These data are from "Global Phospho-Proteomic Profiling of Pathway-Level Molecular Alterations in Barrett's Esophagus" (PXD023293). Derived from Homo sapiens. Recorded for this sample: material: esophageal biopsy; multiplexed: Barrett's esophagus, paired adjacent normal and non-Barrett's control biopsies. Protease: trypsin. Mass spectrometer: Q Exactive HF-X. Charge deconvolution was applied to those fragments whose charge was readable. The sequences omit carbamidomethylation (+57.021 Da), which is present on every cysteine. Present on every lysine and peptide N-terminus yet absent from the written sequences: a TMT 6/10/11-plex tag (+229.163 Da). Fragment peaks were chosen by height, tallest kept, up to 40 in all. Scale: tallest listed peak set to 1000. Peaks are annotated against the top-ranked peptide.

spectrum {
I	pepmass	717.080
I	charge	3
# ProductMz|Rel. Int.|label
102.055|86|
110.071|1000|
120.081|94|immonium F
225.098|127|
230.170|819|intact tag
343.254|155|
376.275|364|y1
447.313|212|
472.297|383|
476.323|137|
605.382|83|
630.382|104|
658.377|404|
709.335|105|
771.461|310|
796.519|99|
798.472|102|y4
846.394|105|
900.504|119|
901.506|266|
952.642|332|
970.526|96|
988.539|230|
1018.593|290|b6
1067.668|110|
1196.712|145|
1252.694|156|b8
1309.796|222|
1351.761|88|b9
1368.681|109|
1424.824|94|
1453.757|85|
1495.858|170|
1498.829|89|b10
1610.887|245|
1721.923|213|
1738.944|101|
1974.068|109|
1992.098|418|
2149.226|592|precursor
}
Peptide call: GSATKDFSVFFQK
How sure: 0.90
Runners-up: none found
Calculated mass: 2148.2188 Da | Backbone bonds with an ion: 5 of 12 | Source protein: Mitochondrial proton/calcium exchanger protein (LETM1, O95202) | Position in protein: 280-292 | Species: Homo sapiens | Order not shown by the fragments: G1-D6, F7-S8, F11-Q12